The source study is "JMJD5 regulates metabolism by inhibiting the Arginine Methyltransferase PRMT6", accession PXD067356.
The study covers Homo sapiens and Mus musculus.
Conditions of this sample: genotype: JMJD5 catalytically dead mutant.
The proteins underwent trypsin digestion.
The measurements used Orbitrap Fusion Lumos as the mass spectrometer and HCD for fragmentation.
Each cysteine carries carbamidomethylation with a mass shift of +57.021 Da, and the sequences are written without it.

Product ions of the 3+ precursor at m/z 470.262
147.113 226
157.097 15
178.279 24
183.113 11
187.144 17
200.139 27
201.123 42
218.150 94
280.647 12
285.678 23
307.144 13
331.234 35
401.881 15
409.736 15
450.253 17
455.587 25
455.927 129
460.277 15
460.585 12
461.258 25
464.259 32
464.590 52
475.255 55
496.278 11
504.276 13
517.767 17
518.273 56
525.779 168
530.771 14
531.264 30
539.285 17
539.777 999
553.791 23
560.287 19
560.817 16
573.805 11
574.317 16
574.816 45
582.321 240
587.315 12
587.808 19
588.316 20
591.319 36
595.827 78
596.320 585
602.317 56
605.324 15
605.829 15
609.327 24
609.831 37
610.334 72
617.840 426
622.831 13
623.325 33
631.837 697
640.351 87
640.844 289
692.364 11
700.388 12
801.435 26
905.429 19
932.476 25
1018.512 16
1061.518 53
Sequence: (carb)-ITRRFTMELAK
Conf.: 75%
Runners-up: other, probability 25%
Neutral mass: 1407.764 Da
Identified fragments: y1 at 147.113 | y2 at 218.150 | y3 at 331.234 | y4 at 460.277 | y5 at 591.319 | y6 at 692.364 | b1 at 157.097 | b4++ at 285.678 | b6++ at 409.736 | b7++ at 475.255 | b8++ at 539.777 | b9++ at 596.320 | b10++ at 631.837 | y2-H2O at 200.139 | y2-NH3 at 201.123 | y10-H2O++ at 617.840 | b5-NH3 at 700.388 | b6-NH3 at 801.435 | b7-NH3 at 932.476 | b8-NH3 at 1061.518 | b8-H2O++ at 530.771 | b8-NH3++ at 531.264 | b9-H2O++ at 587.315 | b9-NH3++ at 587.808 | b10-H2O++ at 622.831 | b10-NH3++ at 623.325 | precursor-H2O+++ at 464.259 | precursor-NH3+++ at 464.590